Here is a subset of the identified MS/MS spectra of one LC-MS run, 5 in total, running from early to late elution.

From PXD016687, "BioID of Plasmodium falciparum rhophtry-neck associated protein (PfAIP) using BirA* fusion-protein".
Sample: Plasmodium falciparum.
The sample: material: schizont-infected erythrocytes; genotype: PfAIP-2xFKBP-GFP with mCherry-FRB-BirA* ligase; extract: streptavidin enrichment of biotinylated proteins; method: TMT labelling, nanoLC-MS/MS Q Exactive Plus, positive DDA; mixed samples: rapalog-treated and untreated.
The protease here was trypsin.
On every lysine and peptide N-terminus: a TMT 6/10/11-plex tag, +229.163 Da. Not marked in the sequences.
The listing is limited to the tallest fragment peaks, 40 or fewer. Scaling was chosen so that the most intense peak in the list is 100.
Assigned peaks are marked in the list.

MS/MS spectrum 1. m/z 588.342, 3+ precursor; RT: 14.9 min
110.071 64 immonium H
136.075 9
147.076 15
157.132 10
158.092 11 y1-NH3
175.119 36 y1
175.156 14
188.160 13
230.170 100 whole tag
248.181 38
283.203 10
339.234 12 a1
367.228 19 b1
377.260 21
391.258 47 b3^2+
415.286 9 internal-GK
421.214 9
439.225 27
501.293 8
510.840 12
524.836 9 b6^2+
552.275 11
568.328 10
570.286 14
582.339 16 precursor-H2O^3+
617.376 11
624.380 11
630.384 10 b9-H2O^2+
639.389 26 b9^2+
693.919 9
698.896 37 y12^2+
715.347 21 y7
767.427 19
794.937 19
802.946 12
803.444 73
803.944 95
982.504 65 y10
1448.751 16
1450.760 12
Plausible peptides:
1. HGKPGIGATHSSR (0.90)
Explained intensity: 49%
From protein: 40S ribosomal protein S19 (PF3D7_1317800, C0H5C2)
Residues: 128-140
Protein's organism: Plasmodium falciparum
Observed mass: 1762.004 Da
Residues whose order the peaks leave open: G2-K3, P4-I6, G7-T9, H10-S12

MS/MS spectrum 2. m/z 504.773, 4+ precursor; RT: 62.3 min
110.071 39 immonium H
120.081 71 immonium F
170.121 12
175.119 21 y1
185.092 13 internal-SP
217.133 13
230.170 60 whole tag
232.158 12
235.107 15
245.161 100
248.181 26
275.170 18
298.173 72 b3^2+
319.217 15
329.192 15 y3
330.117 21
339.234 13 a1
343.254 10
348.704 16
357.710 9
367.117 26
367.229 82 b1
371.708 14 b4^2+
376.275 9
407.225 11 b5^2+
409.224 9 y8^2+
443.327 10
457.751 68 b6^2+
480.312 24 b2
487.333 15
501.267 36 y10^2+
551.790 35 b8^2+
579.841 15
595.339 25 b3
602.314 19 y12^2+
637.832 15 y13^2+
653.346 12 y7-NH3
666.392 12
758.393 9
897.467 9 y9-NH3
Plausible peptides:
1. HIDFATTSPFGGARPGR (0.99)
Explained intensity: 65%
From protein: 40S ribosomal protein S9, putative (PF3D7_0520000, Q8I3R0)
Residues: 155-171
Protein's organism: Plasmodium falciparum
Observed mass: 2015.063 Da
Residues whose order the peaks leave open: F10-R14, P15-G16

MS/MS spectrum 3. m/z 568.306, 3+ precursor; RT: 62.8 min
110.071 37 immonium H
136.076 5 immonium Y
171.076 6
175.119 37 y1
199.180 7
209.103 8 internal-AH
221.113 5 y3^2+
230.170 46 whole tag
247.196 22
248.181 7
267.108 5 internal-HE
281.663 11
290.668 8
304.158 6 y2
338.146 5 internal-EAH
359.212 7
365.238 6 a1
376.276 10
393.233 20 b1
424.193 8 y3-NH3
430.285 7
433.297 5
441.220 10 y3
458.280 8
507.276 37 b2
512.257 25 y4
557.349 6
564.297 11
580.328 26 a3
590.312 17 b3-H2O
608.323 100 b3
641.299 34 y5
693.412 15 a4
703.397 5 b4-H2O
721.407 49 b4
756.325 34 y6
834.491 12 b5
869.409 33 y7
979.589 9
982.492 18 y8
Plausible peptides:
1. YNTIILDEAHER (0.99)
Explained intensity: 83%
From protein: RNA helicase (PF3D7_0917600, Q8I2X7)
Residues: 281-292
Protein's organism: Plasmodium falciparum
Observed mass: 1701.896 Da
Residues whose order the peaks leave open: none

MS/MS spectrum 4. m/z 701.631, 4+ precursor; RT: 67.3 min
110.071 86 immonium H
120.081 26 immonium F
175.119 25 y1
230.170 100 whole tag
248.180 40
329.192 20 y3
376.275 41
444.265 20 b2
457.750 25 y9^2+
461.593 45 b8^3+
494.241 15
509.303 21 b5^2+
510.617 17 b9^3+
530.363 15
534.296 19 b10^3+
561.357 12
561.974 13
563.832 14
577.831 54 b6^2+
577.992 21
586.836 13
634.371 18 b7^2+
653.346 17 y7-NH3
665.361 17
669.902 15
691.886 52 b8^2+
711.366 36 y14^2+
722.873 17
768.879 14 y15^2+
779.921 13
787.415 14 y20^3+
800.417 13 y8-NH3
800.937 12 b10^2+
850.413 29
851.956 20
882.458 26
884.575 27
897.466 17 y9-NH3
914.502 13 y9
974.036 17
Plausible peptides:
1. VDSEKHIDFATTSPFGGARPGR (0.90)
Explained intensity: 65%
From protein: 40S ribosomal protein S9, putative (PF3D7_0520000, Q8I3R0)
Residues: 150-171
Protein's organism: Plasmodium falciparum
Observed mass: 2802.495 Da
Residues whose order the peaks leave open: V1-D2, S3-K5, T11-S13, P14-R19, P20-G21

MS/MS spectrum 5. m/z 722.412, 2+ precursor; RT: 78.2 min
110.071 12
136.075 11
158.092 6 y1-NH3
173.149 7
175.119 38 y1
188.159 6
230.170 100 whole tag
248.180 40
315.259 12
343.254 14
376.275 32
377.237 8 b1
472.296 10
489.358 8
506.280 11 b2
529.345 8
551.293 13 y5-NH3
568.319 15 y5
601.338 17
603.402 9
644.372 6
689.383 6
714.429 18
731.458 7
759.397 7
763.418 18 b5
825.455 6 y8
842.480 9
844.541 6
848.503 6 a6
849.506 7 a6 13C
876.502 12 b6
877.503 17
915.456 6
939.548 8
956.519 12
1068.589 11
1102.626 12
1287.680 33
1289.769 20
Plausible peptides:
1. FELSGIPPAQR (0.99)
Explained intensity: 40%
Observed mass: 1442.809 Da
Residues whose order the peaks leave open: S4-G5, P7-Q10